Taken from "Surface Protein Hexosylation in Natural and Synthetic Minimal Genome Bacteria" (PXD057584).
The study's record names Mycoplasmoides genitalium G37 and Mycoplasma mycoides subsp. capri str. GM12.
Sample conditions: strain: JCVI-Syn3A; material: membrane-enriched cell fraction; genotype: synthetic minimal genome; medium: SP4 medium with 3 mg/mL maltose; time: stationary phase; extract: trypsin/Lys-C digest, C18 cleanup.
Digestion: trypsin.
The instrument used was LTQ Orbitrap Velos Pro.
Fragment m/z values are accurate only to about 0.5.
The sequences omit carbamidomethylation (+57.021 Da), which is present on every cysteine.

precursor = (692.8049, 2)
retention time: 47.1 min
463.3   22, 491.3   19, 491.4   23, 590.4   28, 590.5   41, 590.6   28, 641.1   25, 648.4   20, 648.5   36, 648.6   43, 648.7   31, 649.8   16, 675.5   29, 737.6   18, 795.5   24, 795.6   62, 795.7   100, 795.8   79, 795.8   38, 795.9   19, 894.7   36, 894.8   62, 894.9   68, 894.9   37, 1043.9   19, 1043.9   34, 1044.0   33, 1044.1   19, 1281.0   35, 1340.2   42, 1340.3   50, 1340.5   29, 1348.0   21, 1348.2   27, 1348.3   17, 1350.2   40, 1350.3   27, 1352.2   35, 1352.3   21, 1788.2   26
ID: M[Oxidation]DDIVFSGNNEK (confidence 0.90)
Calculated monoisotopic mass: 1383.5976 Da
Cleavages seen: 3 of 11
Order not shown by the fragments: M1-I4, S7-K12
Interpreted peaks:
463.3   22 "a4+", 491.3   19 "?", 491.4   23 "b4+", 590.4   28 "?", 590.5   41 "b5+", 590.6   28 "?", 641.1   25 "?", 648.4   20 "?", 648.5   36 "?", 648.6   43 "y6+", 648.7   31 "?", 649.8   16 "?", 675.5   29 "?", 737.6   18 "b6+", 795.5   24 "?", 795.6   62 "?", 795.7   100 "y7+", 795.8   79 "?", 795.8   38 "?", 795.9   19 "?", 894.7   36 "?", 894.8   62 "?", 894.9   68 "y8+", 894.9   37 "?", 1043.9   19 "?", 1043.9   34 "?", 1044.0   33 "?", 1044.1   19 "?", 1281.0   35 "?", 1340.2   42 "?", 1340.3   50 "?", 1340.5   29 "?", 1348.0   21 "?", 1348.2   27 "?", 1348.3   17 "?", 1350.2   40 "?", 1350.3   27 "?", 1352.2   35 "?", 1352.3   21 "?", 1788.2   26 "?"